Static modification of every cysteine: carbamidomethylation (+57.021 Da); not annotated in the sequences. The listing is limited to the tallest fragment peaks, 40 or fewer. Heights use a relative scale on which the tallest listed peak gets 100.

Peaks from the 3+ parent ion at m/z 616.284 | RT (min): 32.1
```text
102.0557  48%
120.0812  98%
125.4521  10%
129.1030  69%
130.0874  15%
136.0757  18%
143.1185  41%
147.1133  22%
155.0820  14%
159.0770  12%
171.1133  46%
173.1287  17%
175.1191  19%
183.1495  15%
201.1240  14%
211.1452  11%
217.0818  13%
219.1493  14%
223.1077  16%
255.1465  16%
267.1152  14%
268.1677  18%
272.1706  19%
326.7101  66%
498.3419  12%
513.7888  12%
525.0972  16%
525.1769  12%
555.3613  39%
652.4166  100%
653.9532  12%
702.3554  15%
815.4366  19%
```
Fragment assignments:
| m/z | ion |
|---|---|
| 175.1191 | y1 |
| 272.1706 | y2 |
| 498.3419 | y4 |
| 555.3613 | y5 |
| 652.4166 | y6 |
| 326.7101 | y6^2 |
| 255.1465 | y2-17 |
| 223.1077 | a2 |
| 143.1185 | GI-28 internal |
| 155.0820 | PG internal |
| 171.1133 | GI internal |
| 183.1495 | IP-28 internal |
| 211.1452 | IP internal |
| 217.0818 | SE internal |
| 268.1677 | PGI internal |
| 102.0557 | E immonium |
| 120.0812 | F immonium |
| 136.0757 | Y immonium |
Rank 1: SYTM[+15.9949]M[+15.9949]GFSEEPGIIPR [highly likely]
Mods: oxidation on M4 and oxidation on M5
Bond coverage: 5 of 15
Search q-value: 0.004
Organism: Homo sapiens
Observed mass: 1845.830 Da
Residues whose order the peaks leave open: S1-E10

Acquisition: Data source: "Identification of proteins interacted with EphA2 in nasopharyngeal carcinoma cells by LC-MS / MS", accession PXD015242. The biological source of the sample is Homo sapiens. Proteolysis: trypsin. Precursors were fragmented using HCD; instrument: Q Exactive.